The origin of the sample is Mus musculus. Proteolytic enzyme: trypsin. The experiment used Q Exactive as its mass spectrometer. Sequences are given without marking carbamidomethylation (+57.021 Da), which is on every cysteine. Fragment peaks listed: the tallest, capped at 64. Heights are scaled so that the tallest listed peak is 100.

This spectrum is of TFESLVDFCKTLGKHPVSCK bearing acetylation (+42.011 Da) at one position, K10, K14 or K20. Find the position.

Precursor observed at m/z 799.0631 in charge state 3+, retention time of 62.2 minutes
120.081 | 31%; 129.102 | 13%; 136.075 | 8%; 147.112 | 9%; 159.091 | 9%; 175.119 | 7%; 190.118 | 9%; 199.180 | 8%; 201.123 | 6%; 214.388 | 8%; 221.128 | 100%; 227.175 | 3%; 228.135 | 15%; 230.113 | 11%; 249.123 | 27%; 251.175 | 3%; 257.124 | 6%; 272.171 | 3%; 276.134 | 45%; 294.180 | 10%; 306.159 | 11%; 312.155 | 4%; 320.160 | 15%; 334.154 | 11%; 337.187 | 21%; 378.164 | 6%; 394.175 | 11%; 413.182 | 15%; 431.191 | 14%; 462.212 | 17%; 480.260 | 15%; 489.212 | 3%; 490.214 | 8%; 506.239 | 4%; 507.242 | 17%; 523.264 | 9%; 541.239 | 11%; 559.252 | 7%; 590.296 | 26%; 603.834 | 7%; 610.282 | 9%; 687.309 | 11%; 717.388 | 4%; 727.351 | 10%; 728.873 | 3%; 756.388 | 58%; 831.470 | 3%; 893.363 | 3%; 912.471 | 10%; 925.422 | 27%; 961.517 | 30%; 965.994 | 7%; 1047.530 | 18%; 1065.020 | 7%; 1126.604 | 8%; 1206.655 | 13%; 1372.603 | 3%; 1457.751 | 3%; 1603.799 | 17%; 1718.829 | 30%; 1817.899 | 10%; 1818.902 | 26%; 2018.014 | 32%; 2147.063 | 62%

A fit to y8 at 912.471 and y10 at 1126.604 is obtained with K10 and not with K14. Judged by y3 at 394.175, y5 at 590.296 and y6 at 727.351, the fit is to K10 and not to K20. The answer is K10, corresponding to TFESLVDFCK[+42.0106]TLGKHPVSCK.

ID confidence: near certain
Fragment matches:
mz,ion
147.112,y1
394.175,y3
590.296,y5
727.351,y6
912.471,y8
1126.604,y10
728.873,y12²⁺
1603.799,y13
1718.829,y14
1817.899,y15
965.994,y16²⁺
2018.014,y17
2147.063,y18
249.123,b2
378.164,b3
129.102,y1-H2O
1065.020,y18-H2O²⁺
221.128,a2
201.123,internal-SL
120.081,imm F